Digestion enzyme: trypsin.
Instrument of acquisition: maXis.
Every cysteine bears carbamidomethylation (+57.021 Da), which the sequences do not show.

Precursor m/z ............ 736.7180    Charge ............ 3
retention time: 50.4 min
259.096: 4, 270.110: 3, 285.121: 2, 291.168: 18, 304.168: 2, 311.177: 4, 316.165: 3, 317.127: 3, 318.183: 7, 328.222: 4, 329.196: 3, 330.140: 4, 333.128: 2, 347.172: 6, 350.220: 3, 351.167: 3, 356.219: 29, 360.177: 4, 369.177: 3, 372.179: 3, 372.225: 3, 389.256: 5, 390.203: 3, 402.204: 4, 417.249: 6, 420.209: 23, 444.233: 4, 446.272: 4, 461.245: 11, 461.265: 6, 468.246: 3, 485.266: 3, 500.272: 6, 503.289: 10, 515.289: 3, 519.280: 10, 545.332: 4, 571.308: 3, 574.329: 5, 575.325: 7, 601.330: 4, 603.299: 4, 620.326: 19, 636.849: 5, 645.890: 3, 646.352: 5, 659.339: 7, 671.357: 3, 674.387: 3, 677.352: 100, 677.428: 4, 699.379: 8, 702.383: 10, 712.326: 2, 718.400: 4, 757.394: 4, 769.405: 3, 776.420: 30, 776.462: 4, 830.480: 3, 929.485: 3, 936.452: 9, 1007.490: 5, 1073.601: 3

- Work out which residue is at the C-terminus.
  Lysine, K.

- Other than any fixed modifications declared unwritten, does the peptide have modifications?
  No modifications to list.

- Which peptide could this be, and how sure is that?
  LLEFAQKLEEACVGTVESGK
How sure: 99%

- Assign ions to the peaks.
  * 259.096 = int. EE
* 291.168 = y3
* 317.127 = int. CVG
* 328.222 = a3
* 347.172 = int. FAQ
* 356.219 = b3
* 372.179 = int. LEE
* 390.203 = int. LEF
* 402.204 = y4-H2O
* 420.209 = y4
* 461.245 = int. LEFA
* 500.272 = int. KLEE
* 503.289 = b4
* 519.280 = y5
* 574.329 = b5
* 601.330 = b10 2+
* 603.299 = y6-NH3
* 620.326 = y6
* 636.849 = b11 2+
* 659.339 = y7-H2O
* 674.387 = a6
* 677.352 = y7
* 702.383 = b6
* 757.394 = b13-H2O 2+
* 776.420 = y8
* 830.480 = b7
* 936.452 = y9
* 1007.490 = y10